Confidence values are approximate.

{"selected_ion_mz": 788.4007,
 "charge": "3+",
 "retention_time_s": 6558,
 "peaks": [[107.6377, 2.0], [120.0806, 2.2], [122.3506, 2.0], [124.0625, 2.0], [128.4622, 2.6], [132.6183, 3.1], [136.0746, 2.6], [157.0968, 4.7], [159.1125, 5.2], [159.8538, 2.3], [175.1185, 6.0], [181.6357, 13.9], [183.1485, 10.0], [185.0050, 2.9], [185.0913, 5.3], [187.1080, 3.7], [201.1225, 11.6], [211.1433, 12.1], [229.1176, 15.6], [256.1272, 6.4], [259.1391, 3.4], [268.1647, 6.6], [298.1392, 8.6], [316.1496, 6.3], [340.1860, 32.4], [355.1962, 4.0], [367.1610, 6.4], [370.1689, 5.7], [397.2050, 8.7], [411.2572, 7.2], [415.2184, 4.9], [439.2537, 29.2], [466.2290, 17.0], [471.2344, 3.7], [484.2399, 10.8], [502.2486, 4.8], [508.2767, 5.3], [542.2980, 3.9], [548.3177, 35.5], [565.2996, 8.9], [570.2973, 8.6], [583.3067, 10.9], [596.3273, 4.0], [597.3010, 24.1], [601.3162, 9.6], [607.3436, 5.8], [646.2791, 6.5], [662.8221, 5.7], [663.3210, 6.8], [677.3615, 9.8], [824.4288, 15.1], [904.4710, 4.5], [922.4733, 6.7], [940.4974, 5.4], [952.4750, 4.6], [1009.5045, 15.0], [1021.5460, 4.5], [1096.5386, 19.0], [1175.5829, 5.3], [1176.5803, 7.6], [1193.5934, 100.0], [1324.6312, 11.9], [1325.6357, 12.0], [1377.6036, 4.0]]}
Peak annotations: {"y1+": 175.1185, "y4+": 548.3177, "y5+": 677.3615, "y6+": 824.4288, "y8+": 1009.5045, "y9+": 1096.5386, "y10+": 1193.5934, "y10++": 597.3010, "y11+": 1324.6312, "y11++": 662.8221, "b2+": 229.1176, "b3+": 316.1496, "b4+": 415.2184, "b5+": 502.2486, "b6+": 601.3162, "b9+": 940.4974, "y10-H2O+": 1175.5829, "b3-H2O+": 298.1392, "b4-H2O+": 397.2050, "b5-H2O+": 484.2399, "b6-H2O+": 583.3067, "b10-H2O+": 1021.5460, "a2+": 201.1225, "int PS-CO": 157.0968, "int SV-CO": 159.1125, "int PL-CO": 183.1485, "int PS": 185.0913, "int SV": 187.1080, "int PL": 211.1433, "int PLE": 340.1860, "int PSGQ": 370.1689, "int VPLE": 439.2537, "int PLEVM": 570.2973, "int PSGQFE": 646.2791, "F immonium": 120.0806, "Y immonium": 136.0746, "y11++ iso1": 663.3210, "y10-H2O+ iso1": 1176.5803, "y11+ iso1": 1325.6357}
What it could be:
1) VESVSVPLEVMPSGQFEPLYR (0.99)
PTMs: none; Formula: C107H167N25O33S; Theoretical neutral mass: 2362.1879 Da; Error: -3.2 ppm; Observed mass: 2362.180 Da

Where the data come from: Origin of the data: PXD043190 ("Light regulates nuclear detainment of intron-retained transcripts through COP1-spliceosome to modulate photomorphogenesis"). Sample origin: Arabidopsis thaliana. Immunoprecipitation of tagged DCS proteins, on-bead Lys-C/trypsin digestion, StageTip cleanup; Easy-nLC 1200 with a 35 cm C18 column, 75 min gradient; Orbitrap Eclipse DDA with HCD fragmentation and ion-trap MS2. Sample details: genotype: DCS2 overexpression (YFP tag); treatment: immunoprecipitation bait DCS2 (YFP tag). Proteins were subjected to digestion with trypsin. Note that fragmentation was by HCD.